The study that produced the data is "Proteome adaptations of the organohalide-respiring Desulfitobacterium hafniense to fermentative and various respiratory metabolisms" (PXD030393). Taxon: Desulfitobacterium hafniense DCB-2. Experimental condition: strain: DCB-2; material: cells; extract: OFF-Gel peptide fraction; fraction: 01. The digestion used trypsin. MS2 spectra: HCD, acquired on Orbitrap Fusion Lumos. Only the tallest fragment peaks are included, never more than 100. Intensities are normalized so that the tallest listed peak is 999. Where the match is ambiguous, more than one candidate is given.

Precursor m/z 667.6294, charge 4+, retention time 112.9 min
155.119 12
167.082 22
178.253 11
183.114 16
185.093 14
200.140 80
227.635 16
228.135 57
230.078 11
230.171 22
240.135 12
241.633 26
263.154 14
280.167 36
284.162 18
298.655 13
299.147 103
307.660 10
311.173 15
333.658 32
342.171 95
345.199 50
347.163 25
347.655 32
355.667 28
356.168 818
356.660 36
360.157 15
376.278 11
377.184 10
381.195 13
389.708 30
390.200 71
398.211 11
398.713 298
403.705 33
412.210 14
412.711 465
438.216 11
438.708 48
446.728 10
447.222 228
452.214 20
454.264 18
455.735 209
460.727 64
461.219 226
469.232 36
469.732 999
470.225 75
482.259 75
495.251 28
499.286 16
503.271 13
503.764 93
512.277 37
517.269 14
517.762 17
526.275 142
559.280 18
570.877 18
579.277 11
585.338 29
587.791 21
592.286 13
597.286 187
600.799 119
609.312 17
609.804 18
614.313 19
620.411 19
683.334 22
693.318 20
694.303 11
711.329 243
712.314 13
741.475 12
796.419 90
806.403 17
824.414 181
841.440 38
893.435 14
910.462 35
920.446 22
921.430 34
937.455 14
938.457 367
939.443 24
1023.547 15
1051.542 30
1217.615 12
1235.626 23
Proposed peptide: (+229.16)-IEK(+229.16)PITVIEEIEDDPAELR (weak)
Fragment ions: 585.338 y5; 570.877 b6(2+); 620.411 b7(2+); 741.475 b9(2+); 284.162 y5-H2O(2+); 683.334 y6-NH3; 342.171 y6-NH3(2+); 806.403 y14-NH3(2+); 230.171 cleaved tag